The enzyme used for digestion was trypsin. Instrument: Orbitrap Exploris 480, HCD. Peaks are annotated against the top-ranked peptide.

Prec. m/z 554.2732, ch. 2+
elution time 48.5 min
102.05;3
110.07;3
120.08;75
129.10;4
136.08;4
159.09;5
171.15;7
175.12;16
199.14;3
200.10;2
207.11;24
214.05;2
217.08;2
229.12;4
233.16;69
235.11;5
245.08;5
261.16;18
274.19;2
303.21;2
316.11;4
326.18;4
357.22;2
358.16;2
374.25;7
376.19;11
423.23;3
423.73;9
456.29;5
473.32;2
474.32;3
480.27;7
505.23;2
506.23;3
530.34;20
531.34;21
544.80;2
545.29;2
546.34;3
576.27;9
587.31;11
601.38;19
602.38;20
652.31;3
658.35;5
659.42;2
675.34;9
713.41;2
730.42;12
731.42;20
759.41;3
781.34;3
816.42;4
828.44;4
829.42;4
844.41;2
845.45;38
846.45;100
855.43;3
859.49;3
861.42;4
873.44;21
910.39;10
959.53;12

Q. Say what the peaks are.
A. y1 +R 175.12, y2 +V 274.19, y5 +PSE 587.31, y6 +A 658.35, y8 +GT 816.42, y9 +G 873.44, b2 +SF 235.11, y9-18 855.43, a2 207.11, Imm-E 102.05, Imm-F 120.08

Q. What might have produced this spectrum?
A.
  SFGGTAPSEVR (99%)
Probably mixed in: FLDEAGVAKR (2+, m/z 553.30): b2 261.16, y2 303.21, y3 374.25, b3 376.19, y4 473.32, y5 530.34, y6 601.38, y7 730.42, y8 845.45